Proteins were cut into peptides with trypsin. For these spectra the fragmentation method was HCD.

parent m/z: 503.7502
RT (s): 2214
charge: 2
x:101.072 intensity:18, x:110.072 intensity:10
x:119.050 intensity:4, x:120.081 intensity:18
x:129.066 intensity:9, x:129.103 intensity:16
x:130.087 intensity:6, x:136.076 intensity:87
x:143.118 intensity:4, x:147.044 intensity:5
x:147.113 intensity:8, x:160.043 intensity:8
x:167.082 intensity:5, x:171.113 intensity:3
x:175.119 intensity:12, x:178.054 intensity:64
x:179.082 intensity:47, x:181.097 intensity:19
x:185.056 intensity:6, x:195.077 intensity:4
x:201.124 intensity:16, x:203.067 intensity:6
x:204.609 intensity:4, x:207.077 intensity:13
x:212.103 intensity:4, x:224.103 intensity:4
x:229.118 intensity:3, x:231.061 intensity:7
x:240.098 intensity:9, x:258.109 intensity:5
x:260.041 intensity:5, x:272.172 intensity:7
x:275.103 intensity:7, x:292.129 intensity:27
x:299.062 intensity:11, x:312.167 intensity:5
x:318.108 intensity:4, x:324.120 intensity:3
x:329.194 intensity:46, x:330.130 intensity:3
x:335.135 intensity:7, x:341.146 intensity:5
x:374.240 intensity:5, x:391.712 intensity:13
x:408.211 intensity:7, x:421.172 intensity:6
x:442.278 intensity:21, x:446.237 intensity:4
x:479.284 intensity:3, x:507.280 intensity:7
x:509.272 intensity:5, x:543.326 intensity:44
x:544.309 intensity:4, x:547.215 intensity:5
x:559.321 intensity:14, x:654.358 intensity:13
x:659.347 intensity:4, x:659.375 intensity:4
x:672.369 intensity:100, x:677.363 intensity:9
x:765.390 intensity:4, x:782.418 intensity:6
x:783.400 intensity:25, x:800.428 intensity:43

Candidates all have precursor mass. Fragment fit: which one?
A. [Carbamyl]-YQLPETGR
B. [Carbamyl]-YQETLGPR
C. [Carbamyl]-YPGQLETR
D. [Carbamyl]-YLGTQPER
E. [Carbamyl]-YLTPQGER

B ([Carbamyl]-YQETLGPR). b and y ions matched in the spectrum: 5 for A, 9 for B, 3 for C, 3 for D and 3 for E.

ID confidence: confident, 99%
Peaks accounted for:
101.07 → imm. Q
136.08 → imm. Y
143.12 → int LG-CO
171.11 → int LG
175.12 → y1
179.08 → a1
207.08 → b1
240.10 → int QE-H2O
258.11 → int QE
272.17 → y2
312.17 → y3-NH3
318.11 → b2-NH3
329.19 → y3
335.14 → b2
391.71 → y7-H2O^2
442.28 → y4
543.33 → y5
547.22 → b4-H2O
654.36 → y6-H2O
672.37 → y6
782.42 → y7-H2O
783.40 → y7-NH3
800.43 → y7